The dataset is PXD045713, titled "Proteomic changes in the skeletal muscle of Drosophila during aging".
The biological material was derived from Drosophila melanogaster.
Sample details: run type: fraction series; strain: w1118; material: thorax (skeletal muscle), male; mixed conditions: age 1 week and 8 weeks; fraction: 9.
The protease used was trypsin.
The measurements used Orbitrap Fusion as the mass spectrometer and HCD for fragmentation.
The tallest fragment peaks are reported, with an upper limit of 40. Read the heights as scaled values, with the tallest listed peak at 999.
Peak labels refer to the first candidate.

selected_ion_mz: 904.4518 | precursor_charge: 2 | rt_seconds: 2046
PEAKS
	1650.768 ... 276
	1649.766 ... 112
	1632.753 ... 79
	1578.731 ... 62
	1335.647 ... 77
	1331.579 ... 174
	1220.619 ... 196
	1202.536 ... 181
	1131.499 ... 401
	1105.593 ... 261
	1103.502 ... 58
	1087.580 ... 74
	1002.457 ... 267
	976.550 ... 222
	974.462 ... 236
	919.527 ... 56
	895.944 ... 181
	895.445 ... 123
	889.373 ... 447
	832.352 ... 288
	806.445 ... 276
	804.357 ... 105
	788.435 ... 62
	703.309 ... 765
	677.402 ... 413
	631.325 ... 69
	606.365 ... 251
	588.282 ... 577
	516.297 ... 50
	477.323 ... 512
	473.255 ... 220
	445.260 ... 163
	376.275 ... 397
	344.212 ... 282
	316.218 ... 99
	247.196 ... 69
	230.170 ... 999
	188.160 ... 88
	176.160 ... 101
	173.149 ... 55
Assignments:
y1+ +K[+229.1629]	376.28
y2+ +T	477.32
y3+ +E	606.37
y4+ +A	677.40
y5+ +E	806.45
y6+ +I	919.53
y7+ +G	976.55
y8+ +E	1105.59
y9+ +D	1220.62
y10+ +D	1335.65
b1+ +[+229.1629]-N	344.21
b2+ +E	473.26
b3+ +D	588.28
b4+ +D	703.31
b5+ +E	832.35
b6+ +G	889.37
b7+ +I	1002.46
b8+ +E	1131.50
b9+ +A	1202.54
b10+ +E	1331.58
y5-H2O+	788.44
y8-H2O+	1087.58
a1+	316.22
a2+	445.26
a5+	804.36
a7+	974.46
a8+	1103.50
precursor-H2O++	895.45
precursor-NH3++	895.94
cleaved tag	230.17
Match: [+229.1629]-NEDDEGIEAETK[+229.1629]
P(correct): 99%
Competing matches: none found
Chemical formula: C69[13C]8H124N16[15N]2O31
Mass error: +0.1 ppm
Observed mass: 1806.889 Da